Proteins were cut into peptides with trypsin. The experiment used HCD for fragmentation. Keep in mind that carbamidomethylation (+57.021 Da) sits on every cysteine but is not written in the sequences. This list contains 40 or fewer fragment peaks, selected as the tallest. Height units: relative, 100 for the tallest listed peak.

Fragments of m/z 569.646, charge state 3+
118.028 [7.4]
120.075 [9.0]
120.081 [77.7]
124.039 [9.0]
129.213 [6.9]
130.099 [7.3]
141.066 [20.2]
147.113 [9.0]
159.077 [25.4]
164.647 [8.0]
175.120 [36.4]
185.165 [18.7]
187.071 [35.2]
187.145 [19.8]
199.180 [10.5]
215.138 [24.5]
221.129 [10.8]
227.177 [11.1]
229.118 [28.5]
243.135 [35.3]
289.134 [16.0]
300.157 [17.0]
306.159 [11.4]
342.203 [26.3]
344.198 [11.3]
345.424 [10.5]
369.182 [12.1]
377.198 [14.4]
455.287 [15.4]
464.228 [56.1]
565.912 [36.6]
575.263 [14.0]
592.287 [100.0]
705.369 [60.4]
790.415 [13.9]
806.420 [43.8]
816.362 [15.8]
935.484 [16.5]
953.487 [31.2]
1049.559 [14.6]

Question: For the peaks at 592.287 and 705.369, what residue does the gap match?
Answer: The step is 113.082; leucine or isoleucine (L/I) has residue mass 113.084 and matches it.

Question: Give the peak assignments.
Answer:
  175.120 y1
  306.159 y2
  377.198 y3
  464.228 y4
  592.287 y5
  705.369 y6
  806.420 y7
  953.487 y8
  187.071 b2
  300.157 b3
  289.134 y2-NH3
  575.263 y5-NH3
  935.484 y8-H2O
  159.077 a2
  187.145 int. TL-CO
  199.180 int. LL-CO
  215.138 int. TL
  227.177 int. LL
  229.118 int. EV
  243.135 int. EL
  342.203 int. LEV
  455.287 int. LEVL
  120.081 immonium F

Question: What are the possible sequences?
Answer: GELEVLLFTLQSAMR
Reliability: secure, 99%

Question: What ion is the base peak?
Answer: That's y5 at m/z 592.287, in other words the last 5 residues (QSAMR), charge 1+.

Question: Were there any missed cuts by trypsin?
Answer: The peptide contains none.

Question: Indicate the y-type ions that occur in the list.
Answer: y1, y2, y3, y4, y5, y6, y7 and y8.

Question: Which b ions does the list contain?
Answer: b2 and b3.